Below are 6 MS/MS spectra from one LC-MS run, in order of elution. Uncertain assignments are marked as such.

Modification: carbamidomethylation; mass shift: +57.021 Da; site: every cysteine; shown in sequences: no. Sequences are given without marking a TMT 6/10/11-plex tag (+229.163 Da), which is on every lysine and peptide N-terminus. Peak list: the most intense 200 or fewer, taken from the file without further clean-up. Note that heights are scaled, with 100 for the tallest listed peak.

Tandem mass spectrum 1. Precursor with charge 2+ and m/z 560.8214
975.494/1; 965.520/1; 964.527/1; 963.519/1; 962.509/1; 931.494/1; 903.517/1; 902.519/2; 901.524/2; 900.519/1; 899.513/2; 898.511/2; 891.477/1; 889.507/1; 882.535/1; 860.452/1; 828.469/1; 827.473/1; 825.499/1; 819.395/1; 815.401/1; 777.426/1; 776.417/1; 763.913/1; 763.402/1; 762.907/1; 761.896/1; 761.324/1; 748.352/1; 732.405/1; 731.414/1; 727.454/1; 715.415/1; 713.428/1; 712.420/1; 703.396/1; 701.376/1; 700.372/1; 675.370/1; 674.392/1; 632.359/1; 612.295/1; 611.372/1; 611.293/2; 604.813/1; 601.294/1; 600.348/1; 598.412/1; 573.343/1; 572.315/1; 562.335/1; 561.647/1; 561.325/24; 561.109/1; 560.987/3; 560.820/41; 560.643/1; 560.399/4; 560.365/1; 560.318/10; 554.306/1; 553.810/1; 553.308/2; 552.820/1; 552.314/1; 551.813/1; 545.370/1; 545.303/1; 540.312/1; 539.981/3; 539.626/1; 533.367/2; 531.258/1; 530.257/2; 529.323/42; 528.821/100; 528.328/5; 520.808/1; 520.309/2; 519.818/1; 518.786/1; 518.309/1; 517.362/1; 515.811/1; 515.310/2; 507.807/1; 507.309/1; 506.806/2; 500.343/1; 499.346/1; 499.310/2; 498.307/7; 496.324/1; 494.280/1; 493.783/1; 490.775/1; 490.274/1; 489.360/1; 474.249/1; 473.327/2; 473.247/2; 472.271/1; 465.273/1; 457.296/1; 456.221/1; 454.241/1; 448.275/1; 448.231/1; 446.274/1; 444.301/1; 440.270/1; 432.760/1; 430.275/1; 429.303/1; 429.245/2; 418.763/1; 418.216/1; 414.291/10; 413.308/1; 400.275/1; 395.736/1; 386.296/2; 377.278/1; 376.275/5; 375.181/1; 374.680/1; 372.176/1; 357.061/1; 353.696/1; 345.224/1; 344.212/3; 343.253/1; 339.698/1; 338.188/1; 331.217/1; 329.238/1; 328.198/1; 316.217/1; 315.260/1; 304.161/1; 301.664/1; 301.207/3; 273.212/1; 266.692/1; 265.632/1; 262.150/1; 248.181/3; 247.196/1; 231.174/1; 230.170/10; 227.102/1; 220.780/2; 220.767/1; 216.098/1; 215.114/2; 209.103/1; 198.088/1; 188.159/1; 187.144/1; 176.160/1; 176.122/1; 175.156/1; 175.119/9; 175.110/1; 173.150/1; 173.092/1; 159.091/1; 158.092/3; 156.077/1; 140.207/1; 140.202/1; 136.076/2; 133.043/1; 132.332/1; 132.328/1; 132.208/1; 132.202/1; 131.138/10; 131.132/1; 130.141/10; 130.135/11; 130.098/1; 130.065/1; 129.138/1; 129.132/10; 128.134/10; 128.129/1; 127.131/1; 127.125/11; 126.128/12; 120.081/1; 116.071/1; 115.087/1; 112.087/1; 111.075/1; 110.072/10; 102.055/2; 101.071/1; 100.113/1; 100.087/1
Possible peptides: {"NLAM(+15.99)TLGR": "90%"}
Matched intensity: 64%; Source protein: Glycine--tRNA ligase beta subunit (glyS, A0A6M4X901); Protein positions: 616-623; Species: Oceanidesulfovibrio marinus; Precursor neutral mass: 1119.628 Da; Order not fixed by the main ion series: A3-M4
Assigned peaks:
- 112.087: imm R-NH3
- 126.128: reporter ion
- 127.125: reporter ion
- 127.131: reporter ion
- 128.129: reporter ion
- 128.134: reporter ion
- 129.132: reporter ion
- 129.138: reporter ion
- 130.135: reporter ion
- 130.141: reporter ion
- 131.132: reporter ion
- 131.138: reporter ion
- 158.092: y1-NH3
- 175.119: y1
- 176.122: y1 iso1
- 215.114: y2-NH3
- 230.170: intact tag
- 231.174: intact tag iso1
- 316.217: a1
- 328.198: y3-NH3
- 344.212: b1
- 345.224: y3
- 429.245: y4-NH3
- 429.303: a2
- 440.270: b2-NH3
- 446.274: y4
- 457.296: b2
- 500.343: a3
- 528.821: prec-CH4SO++
- 529.323: prec-CH4SO++ iso1
- 551.813: prec-H2O++
- 552.314: prec-H2O++ iso1
- 552.820: prec-H2O++ iso2
- 560.820: prec++
- 561.325: prec++ iso1
- 600.348: y6-CH4SO
- 611.372: b4-CH4SO
- 675.370: b4
- 712.420: b5-CH4SO
- 713.428: y7-CH4SO
- 776.417: b5
- 777.426: b5 iso1
- 825.499: b6-CH4SO
- 889.507: b6

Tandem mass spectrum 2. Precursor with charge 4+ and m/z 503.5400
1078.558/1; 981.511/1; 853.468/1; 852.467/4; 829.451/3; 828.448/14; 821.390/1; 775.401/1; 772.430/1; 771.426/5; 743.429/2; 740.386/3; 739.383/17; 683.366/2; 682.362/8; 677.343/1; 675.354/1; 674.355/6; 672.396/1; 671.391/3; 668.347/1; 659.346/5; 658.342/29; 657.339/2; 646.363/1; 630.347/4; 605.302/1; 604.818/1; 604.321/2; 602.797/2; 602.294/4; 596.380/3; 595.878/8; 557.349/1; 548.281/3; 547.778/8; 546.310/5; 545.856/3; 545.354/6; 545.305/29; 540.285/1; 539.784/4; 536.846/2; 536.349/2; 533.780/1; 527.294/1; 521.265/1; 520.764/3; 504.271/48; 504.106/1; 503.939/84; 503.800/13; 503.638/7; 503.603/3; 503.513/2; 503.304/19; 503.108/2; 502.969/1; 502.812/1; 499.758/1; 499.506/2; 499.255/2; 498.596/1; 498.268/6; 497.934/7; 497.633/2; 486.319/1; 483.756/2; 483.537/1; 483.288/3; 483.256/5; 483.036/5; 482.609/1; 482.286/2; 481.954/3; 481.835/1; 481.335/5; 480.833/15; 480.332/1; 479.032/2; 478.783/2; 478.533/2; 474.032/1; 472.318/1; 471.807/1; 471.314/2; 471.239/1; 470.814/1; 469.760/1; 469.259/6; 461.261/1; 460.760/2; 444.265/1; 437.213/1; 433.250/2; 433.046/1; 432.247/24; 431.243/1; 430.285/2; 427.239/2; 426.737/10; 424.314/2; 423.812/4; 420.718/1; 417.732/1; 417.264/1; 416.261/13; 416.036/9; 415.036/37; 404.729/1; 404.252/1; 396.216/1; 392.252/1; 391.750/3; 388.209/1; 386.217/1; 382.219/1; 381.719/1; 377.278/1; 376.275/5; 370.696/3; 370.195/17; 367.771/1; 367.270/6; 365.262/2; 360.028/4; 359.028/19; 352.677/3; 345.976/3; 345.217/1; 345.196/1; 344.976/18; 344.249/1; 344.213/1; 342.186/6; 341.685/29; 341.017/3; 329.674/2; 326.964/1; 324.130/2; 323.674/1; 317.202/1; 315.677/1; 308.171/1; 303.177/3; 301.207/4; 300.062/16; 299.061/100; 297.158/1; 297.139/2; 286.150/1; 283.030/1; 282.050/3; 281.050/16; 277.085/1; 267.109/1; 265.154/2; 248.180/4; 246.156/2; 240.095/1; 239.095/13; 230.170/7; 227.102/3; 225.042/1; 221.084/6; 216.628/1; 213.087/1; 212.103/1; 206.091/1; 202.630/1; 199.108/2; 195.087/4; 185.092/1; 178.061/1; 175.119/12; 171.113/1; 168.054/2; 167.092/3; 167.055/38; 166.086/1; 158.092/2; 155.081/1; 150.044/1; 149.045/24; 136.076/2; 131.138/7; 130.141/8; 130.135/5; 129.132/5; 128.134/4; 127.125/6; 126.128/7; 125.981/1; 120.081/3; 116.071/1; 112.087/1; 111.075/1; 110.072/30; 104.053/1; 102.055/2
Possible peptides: {"SIDEM(+15.99)TENLKK": "90%"}
Matched intensity: 12%; Precursor neutral mass: 2010.131 Da; Order not fixed by the main ion series: D3-E4
Assigned peaks:
- 102.055: imm E
- 104.053: imm M
- 126.128: reporter ion
- 127.125: reporter ion
- 128.134: reporter ion
- 129.132: reporter ion
- 130.135: reporter ion
- 130.141: reporter ion
- 131.138: reporter ion
- 230.170: intact tag
- 317.202: b1
- 367.270: y2++
- 367.771: y2++ iso1
- 376.275: y1
- 377.278: y1 iso1
- 396.216: y9++++
- 423.812: y3++
- 424.314: y3++ iso1
- 430.285: b2
- 480.833: y4++
- 481.335: y4++ iso1
- 481.835: y4++ iso2
- 536.349: y5-H2O++
- 536.846: y5-H2O++ iso1
- 545.354: y5++
- 545.856: y5++ iso1
- 595.878: y6++
- 596.380: y6++ iso1
- 646.363: a4
- 674.355: b4
- 675.354: b4 iso1
- 821.390: b5
Probably mixed in: AMPELGHEIQR (3+, m/z 503.94): y1 175.119, y2 303.177, y3 416.261, b2 432.247, y4 545.305, b4 658.342, y5 682.362, y6 739.383, b5 771.426, b6 828.448, y7 852.467, y8 981.511, y9 1078.558

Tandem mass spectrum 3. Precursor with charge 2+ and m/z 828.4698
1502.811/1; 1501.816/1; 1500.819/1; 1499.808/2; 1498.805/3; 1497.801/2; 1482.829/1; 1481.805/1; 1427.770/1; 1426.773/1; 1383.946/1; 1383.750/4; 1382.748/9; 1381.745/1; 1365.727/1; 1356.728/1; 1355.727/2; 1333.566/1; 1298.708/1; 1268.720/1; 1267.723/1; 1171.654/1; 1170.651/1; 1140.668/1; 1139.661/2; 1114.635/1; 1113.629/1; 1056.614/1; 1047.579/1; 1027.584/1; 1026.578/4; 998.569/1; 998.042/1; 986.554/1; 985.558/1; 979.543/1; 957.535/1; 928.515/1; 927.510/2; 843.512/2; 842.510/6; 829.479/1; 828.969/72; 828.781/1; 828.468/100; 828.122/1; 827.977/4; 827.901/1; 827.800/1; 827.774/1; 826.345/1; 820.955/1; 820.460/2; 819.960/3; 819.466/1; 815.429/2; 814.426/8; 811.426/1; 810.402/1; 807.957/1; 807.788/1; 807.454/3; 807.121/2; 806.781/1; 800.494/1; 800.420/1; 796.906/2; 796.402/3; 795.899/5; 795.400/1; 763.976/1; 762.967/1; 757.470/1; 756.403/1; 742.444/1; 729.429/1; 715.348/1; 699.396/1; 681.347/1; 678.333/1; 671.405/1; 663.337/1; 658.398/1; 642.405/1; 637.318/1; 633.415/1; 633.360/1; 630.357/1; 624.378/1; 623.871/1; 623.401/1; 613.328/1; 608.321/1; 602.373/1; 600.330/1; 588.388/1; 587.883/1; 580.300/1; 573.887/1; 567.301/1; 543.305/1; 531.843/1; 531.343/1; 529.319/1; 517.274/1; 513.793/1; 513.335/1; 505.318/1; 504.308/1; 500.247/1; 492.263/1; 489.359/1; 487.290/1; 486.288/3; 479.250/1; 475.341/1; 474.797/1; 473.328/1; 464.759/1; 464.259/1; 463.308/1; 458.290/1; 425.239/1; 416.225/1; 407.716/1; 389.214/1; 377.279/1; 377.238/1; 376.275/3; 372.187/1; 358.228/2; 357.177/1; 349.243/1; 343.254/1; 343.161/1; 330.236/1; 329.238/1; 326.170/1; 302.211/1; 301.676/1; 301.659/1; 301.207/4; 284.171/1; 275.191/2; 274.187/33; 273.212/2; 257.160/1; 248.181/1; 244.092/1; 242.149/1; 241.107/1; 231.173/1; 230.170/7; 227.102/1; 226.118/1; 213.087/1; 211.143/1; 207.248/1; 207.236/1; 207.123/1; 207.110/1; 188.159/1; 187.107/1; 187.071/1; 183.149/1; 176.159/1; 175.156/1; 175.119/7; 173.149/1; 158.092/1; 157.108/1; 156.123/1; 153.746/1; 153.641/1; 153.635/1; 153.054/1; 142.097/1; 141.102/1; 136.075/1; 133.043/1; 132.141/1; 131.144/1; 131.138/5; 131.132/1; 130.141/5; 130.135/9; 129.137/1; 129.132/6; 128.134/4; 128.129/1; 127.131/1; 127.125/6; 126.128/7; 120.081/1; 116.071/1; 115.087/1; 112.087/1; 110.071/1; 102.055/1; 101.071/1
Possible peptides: {"AGQGGVDLVIQDVR": "99%"}
Matched intensity: 82%; Precursor neutral mass: 1654.925 Da; Order not fixed by the main ion series: none
Assigned peaks:
- 101.071: imm Q
- 112.087: imm R-NH3
- 126.128: reporter ion
- 127.125: reporter ion
- 127.131: reporter ion
- 128.129: reporter ion
- 128.134: reporter ion
- 129.132: reporter ion
- 129.137: reporter ion
- 130.135: reporter ion
- 130.141: reporter ion
- 131.132: reporter ion
- 131.138: reporter ion
- 131.144: reporter ion
- 132.141: reporter ion iso1
- 157.108: y1-H2O
- 158.092: y1-NH3
- 175.119: y1
- 230.170: intact tag
- 231.173: intact tag iso1
- 242.149: int. IQ
- 244.092: int. QD
- 257.160: y2-NH3
- 273.212: a1
- 274.187: y2
- 275.191: y2 iso1
- 301.207: b1
- 302.211: b1 iso1
- 330.236: a2
- 343.161: int. QDV
- 357.177: int. IQD
- 358.228: b2
- 372.187: y3-NH3
- 389.214: y3
- 458.290: a3
- 486.288: b3
- 487.290: b3 iso1
- 500.247: y4-NH3
- 517.274: y4
- 543.305: b4
- 600.330: b5
- 613.328: y5-NH3
- 630.357: y5
- 671.405: a6
- 699.396: b6
- 729.429: y6
- 814.426: b7
- 815.429: b7 iso1
- 819.466: prec-H2O++
- 819.960: prec-NH3++
- 820.460: prec-NH3++ iso1
- 820.955: prec-NH3++ iso2
- 828.468: prec++
- 828.969: prec++ iso1
- 842.510: y7
- 843.512: y7 iso1
- 927.510: b8
- 928.515: b8 iso1
- 957.535: y8
- 1026.578: b9
- 1027.584: b9 iso1
- 1056.614: y9
- 1113.629: y10
- 1114.635: y10 iso1
- 1139.661: b10
- 1140.668: b10 iso1
- 1170.651: y11
- 1171.654: y11 iso1
- 1267.723: b11
- 1268.720: b11 iso1
- 1298.708: y12
- 1355.727: y13
- 1356.728: y13 iso1
- 1365.727: b12-NH3
- 1382.748: b12
- 1383.750: b12 iso1
- 1481.805: b13

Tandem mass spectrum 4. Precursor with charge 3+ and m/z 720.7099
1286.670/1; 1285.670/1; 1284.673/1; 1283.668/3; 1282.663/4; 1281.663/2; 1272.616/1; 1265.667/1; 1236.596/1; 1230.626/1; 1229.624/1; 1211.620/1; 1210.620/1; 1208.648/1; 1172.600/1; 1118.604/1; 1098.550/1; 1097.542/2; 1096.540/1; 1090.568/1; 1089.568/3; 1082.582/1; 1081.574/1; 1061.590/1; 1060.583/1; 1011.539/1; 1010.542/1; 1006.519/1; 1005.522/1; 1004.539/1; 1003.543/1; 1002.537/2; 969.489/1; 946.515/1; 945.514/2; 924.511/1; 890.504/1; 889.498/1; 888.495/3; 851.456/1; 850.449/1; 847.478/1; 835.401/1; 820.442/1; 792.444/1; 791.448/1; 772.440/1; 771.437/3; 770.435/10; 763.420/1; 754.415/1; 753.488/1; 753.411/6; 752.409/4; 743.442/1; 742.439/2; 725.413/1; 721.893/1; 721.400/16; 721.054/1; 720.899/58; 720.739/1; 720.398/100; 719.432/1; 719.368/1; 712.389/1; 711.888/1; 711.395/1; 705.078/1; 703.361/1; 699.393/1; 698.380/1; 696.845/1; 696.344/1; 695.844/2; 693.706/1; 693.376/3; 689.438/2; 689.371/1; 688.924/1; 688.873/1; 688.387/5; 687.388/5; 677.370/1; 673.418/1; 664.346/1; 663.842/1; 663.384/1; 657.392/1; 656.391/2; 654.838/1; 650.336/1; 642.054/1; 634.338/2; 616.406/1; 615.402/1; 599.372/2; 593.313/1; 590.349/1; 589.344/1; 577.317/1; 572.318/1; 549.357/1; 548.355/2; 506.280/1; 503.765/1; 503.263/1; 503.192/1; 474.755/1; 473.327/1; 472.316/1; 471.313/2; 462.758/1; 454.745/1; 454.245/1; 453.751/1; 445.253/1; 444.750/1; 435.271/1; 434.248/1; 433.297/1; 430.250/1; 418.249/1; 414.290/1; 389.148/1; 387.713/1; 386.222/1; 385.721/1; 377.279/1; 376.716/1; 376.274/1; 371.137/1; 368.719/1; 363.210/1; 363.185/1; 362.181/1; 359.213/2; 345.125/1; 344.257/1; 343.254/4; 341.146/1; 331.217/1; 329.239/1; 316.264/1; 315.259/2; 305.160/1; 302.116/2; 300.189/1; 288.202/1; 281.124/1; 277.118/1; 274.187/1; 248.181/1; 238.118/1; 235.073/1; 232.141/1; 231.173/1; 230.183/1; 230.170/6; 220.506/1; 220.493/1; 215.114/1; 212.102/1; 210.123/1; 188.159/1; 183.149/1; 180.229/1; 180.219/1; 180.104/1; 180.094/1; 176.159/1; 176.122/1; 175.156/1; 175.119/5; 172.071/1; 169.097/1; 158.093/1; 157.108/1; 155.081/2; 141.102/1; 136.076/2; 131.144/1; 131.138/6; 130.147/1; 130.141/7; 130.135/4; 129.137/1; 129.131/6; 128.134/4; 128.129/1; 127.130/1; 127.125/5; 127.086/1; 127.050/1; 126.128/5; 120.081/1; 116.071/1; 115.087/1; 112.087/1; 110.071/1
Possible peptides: {"LAGQGNPGM(+15.99)SGGPAGDLFLR": "99%"}
Matched intensity: 31%; Source protein: J domain-containing protein (DQK91_14940, A0A6P1ZGH8); Protein positions: 206-225; Species: Oceanidesulfovibrio marinus; Precursor neutral mass: 2159.108 Da; Order not fixed by the main ion series: P7-G8, P13-G15
Assigned peaks:
- 112.087: imm R-NH3
- 120.081: imm F
- 126.128: reporter ion
- 127.125: reporter ion
- 127.130: reporter ion
- 128.129: reporter ion
- 128.134: reporter ion
- 129.131: reporter ion
- 129.137: reporter ion
- 130.135: reporter ion
- 130.141: reporter ion
- 130.147: reporter ion
- 131.138: reporter ion
- 131.144: reporter ion
- 157.108: y1-H2O
- 158.093: y1-NH3
- 175.119: y1
- 176.122: y1 iso1
- 212.102: int. GGP
- 230.170: intact tag
- 231.173: intact tag iso1
- 288.202: y2
- 302.116: int. PGM(+15.99)
- 315.259: a1
- 316.264: a1 iso1
- 341.146: int. PAGD
- 343.254: b1
- 344.257: b1 iso1
- 387.713: y7-NH3++
- 389.148: int. PGM(+15.99)S
- 414.290: b2
- 418.249: y3-NH3
- 435.271: y3
- 444.750: y8++
- 445.253: y8++ iso1
- 471.313: b3
- 472.316: b3 iso1
- 503.192: int. PGM(+15.99)SGG
- 548.355: y4
- 549.357: y4 iso1
- 599.372: b4
- 656.391: b5
- 657.392: b5 iso1
- 663.384: y5
- 663.842: y14-CH4SO++
- 664.346: y14-CH4SO++ iso1
- 695.844: y14++
- 696.344: y14++ iso1
- 696.845: y14++ iso2
- 742.439: a6
- 743.442: a6 iso1
- 753.411: b6-NH3
- 754.415: b6-NH3 iso1
- 770.435: b6
- 771.437: b6 iso1
- 772.440: b6 iso2
- 888.495: y8
- 889.498: y8 iso1
- 890.504: y8 iso2
- 924.511: b8
- 945.514: y9
- 946.515: y9 iso1
- 1002.537: y10
- 1003.543: y10 iso1
- 1004.539: y10 iso2
- 1089.568: y11
- 1090.568: y11 iso1
- 1172.600: y12-CH4SO
- 1229.624: y13-CH4SO
- 1230.626: y13-CH4SO iso1
- 1236.596: y12
- 1272.616: b12
Probably mixed in: IQTDYPIFGR (2+, m/z 719.90): y2 232.141, y5 589.344, b4 687.388, y6 752.409, b5 850.449, b7 1060.583, y9 1096.540

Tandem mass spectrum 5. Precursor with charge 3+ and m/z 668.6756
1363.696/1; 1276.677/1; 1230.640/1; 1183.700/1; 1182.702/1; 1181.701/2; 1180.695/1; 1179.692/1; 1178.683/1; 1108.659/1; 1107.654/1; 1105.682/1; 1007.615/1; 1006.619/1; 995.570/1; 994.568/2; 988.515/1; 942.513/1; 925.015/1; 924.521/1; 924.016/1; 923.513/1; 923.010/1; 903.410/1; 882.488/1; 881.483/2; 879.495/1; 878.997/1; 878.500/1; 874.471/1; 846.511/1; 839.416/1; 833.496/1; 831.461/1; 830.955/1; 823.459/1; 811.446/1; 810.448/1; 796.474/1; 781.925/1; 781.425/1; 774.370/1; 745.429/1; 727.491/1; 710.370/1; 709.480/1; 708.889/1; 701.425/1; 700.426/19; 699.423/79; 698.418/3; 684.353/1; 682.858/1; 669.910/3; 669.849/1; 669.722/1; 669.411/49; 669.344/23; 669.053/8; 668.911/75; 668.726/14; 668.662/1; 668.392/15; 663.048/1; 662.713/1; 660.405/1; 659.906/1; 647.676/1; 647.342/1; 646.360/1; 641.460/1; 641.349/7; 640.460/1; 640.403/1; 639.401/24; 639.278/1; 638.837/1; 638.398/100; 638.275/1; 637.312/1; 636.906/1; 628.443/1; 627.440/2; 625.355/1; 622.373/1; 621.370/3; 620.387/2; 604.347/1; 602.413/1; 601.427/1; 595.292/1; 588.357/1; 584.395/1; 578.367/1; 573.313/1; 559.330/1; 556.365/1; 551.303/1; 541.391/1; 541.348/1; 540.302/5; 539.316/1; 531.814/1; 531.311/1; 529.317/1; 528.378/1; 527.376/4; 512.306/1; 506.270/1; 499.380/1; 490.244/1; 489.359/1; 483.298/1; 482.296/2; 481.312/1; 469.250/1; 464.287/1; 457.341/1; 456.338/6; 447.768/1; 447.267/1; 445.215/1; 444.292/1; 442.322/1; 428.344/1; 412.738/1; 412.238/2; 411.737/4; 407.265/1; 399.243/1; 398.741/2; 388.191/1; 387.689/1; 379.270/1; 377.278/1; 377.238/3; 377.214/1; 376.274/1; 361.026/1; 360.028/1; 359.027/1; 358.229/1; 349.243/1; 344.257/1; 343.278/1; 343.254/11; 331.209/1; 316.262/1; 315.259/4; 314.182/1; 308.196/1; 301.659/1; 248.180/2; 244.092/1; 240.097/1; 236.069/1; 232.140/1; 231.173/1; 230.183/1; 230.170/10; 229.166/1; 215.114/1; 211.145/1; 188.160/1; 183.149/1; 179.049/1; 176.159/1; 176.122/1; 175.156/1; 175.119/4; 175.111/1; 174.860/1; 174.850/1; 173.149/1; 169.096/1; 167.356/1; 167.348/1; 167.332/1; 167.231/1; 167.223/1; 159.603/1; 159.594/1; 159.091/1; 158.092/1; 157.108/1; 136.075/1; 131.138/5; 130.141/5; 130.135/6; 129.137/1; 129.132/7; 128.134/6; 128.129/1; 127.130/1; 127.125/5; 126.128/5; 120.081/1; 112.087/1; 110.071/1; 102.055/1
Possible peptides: {"LSESVENLEHFAM(+15.99)PR": "60%"}
Precursor neutral mass: 2003.005 Da
Assigned peaks:
- 102.055: imm E
- 110.071: imm H
- 112.087: imm R-NH3
- 120.081: imm F
- 126.128: reporter ion
- 127.125: reporter ion
- 127.130: reporter ion
- 128.129: reporter ion
- 128.134: reporter ion
- 129.132: reporter ion
- 129.137: reporter ion
- 130.135: reporter ion
- 130.141: reporter ion
- 131.138: reporter ion
- 157.108: y1-H2O
- 158.092: y1-NH3
- 175.119: y1
- 176.122: y1 iso1
- 230.170: intact tag
- 231.173: intact tag iso1
- 315.259: a1
- 316.262: a1 iso1
- 343.254: b1
- 344.257: b1 iso1
- 387.689: y6++
- 388.191: y6++ iso1
- 490.244: y4
- 559.330: b3
- 573.313: y5-CH4SO
- 637.312: y5
- 646.360: b4
- 647.342: prec-CH4SO+++
- 647.676: prec-CH4SO+++ iso1
- 684.353: b10++
- 710.370: y6-CH4SO
- 745.429: b5
- 774.370: y6
- 839.416: y7-CH4SO
- 874.471: b6
- 903.410: y7
- 988.515: b7
- 1230.640: b9
Probably mixed in: LLAGDPPLVGR (2+, m/z 668.91): y2 232.140, y3 331.209, y4 444.292, b2 456.338, b3 527.376, y5 541.348, b4 584.395, y6 638.398, b5 699.423, b6 796.474, y8 810.448, y9 881.483, y10 994.568, b8 1006.619, b9 1105.682

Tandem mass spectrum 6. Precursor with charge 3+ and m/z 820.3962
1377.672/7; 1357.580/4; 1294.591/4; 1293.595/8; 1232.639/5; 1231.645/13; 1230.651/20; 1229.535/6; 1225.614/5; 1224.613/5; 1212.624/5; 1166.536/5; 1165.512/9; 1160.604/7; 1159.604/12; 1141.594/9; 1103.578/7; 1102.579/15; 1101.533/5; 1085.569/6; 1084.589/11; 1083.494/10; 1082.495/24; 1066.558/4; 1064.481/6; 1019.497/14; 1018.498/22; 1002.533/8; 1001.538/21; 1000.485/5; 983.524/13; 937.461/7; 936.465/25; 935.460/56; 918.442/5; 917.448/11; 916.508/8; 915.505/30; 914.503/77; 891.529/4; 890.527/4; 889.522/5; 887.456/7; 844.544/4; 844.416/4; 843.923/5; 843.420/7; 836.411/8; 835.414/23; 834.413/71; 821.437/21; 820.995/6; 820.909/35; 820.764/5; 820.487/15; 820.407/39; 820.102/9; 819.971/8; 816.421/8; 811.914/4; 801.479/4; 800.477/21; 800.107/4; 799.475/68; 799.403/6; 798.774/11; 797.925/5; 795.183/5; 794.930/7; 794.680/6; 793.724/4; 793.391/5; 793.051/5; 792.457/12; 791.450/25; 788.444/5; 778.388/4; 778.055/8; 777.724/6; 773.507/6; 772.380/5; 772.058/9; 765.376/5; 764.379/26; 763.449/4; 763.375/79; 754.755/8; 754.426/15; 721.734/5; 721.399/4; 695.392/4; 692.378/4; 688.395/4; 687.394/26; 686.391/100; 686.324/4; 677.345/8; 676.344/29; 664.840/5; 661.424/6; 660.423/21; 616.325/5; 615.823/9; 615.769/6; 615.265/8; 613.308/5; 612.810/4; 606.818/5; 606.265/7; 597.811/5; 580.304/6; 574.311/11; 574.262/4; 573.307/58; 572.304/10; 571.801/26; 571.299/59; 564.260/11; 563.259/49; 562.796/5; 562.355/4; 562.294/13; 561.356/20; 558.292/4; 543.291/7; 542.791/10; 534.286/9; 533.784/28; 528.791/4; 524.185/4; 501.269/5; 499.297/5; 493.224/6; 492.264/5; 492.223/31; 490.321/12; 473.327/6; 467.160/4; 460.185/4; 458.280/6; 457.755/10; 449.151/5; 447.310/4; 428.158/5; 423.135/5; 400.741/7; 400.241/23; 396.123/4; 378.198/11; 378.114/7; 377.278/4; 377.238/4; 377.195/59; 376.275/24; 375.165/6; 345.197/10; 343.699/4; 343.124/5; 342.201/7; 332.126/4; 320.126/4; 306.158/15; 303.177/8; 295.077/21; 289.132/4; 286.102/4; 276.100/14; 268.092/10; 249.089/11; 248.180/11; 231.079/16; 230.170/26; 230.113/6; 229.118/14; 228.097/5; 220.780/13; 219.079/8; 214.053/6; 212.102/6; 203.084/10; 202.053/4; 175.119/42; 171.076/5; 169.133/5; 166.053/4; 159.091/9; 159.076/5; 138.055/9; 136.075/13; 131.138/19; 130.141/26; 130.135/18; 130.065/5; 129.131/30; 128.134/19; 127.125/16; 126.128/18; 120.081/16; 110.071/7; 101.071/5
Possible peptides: {"DLDLIDSTGAM(+15.99)M(+15.99)TASLADAMR": "99%"}
Matched intensity: 59%; Source protein: Glycine betaine ABC transporter substrate-binding protein (DQK91_03140, A0A6P1ZJF1); Protein positions: 162-182; Species: Oceanidesulfovibrio marinus; Precursor neutral mass: 2458.167 Da; Order not fixed by the main ion series: none
Assigned peaks:
- 126.128: reporter ion
- 127.125: reporter ion
- 128.134: reporter ion
- 129.131: reporter ion
- 130.135: reporter ion
- 130.141: reporter ion
- 131.138: reporter ion
- 159.076: int. TG
- 175.119: y1
- 203.084: int. AM
- 212.102: int. TGA-H2O
- 219.079: int. AM(+15.99)
- 229.118: int. LD
- 230.113: int. TGA
- 230.170: intact tag
- 231.079: int. M(+15.99)T-H2O
- 249.089: int. M(+15.99)T
- 276.100: int. GAM(+15.99)
- 289.132: y2-NH3
- 295.077: int. M(+15.99)M(+15.99)
- 306.158: y2
- 320.126: int. M(+15.99)TA
- 342.201: int. LDL
- 345.197: b1
- 377.195: y3
- 378.114: int. M(+15.99)M(+15.99)T-H2O
- 396.123: int. M(+15.99)M(+15.99)T
- 423.135: int. GAM(+15.99)M(+15.99)
- 458.280: b2
- 467.160: int. AM(+15.99)M(+15.99)T
- 492.223: y4
- 493.224: y4 iso1
- 563.259: y5
- 564.260: y5 iso1
- 573.307: b3
- 574.311: b3 iso1
- 606.265: y11-H2O++
- 615.265: y11++
- 615.769: y11++ iso1
- 676.344: y6
- 677.345: y6 iso1
- 686.391: b4
- 687.394: b4 iso1
- 688.395: b4 iso2
- 763.375: y7
- 764.379: y7 iso1
- 765.376: y7 iso2
- 799.475: b5
- 800.477: b5 iso1
- 801.479: b5 iso2
- 834.413: y8
- 835.414: y8 iso1
- 836.411: y8 iso2
- 914.503: b6
- 915.505: b6 iso1
- 916.508: b6 iso2
- 917.448: y9-H2O
- 935.460: y9
- 936.465: y9 iso1
- 937.461: y9 iso2
- 983.524: b7-H2O
- 1001.538: b7
- 1002.533: b7 iso1
- 1018.498: y10-CH4SO
- 1019.497: y10-CH4SO iso1
- 1064.481: y10-H2O
- 1082.495: y10
- 1083.494: y10 iso1
- 1102.579: b8
- 1103.578: b8 iso1
- 1141.594: b9-H2O
- 1159.604: b9
- 1160.604: b9 iso1
- 1212.624: b10-H2O
- 1229.535: y11
- 1293.595: y13-CH4SO
- 1294.591: y13-CH4SO iso1
- 1357.580: y13
- 1377.672: b11

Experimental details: Source organism: Oceanidesulfovibrio marinus. Experimental condition: run type: fraction series; strain: CS1; material: cells. Digest: trypsin. Instrument: Q Exactive Plus; fragmentation: HCD.